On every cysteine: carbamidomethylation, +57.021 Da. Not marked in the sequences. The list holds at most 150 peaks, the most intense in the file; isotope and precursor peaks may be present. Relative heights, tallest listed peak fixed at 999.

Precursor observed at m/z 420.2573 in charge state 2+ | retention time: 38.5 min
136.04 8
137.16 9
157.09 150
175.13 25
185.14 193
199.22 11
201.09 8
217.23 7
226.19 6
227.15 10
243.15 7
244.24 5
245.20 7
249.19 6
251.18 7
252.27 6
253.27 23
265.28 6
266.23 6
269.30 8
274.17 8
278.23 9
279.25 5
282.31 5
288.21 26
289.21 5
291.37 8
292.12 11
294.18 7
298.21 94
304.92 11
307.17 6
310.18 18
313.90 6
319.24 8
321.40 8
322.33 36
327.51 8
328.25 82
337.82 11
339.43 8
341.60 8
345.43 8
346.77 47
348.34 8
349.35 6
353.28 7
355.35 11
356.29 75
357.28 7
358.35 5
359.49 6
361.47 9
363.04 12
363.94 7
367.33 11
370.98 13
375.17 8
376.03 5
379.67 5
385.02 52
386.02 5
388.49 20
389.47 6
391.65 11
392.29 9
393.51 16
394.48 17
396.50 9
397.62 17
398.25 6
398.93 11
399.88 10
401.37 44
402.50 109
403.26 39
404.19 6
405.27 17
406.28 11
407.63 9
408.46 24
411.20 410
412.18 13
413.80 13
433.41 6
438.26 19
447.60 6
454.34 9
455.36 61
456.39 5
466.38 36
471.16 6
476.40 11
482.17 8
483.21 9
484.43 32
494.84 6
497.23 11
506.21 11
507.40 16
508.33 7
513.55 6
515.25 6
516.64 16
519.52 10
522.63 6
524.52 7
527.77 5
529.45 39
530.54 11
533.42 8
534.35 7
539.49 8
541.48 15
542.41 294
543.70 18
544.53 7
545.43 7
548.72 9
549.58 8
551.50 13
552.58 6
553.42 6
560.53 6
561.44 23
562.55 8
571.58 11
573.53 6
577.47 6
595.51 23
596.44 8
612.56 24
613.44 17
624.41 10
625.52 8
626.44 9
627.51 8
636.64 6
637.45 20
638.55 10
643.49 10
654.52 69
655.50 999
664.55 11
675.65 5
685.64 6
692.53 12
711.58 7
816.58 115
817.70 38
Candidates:
1) AILSVSNK[Label:13C(6)15N(2)]: 99%
Mods: a heavy SILAC label on K8 | Precursor mass error: -0.4 ppm | Intensity explained: 58% | Bonds covered: 5 of 7 | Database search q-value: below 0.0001 | Protein: Bifunctional purine biosynthesis protein PurH (purH, A6QFT1) | Measured neutral mass: 838.500 Da | Residues whose order the peaks leave open: S6-K8
Annotation:
a2	157.09
b2	185.14
b3	298.21
y6 2+	328.25
y3	356.29
y3 M+1	357.28
y7 2+	385.02
precursor-H2O 2+	411.20
y4	455.36
y4 M+1	456.39
b5-H2O	466.38
b5	484.43
y5	542.41
y6	655.50

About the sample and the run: The sample was obtained from Staphylococcus aureus subsp. aureus str. Newman. enzyme=trypsin. For these spectra the fragmentation method was CID. Fragment masses are of low resolution, good to about 0.5 m/z.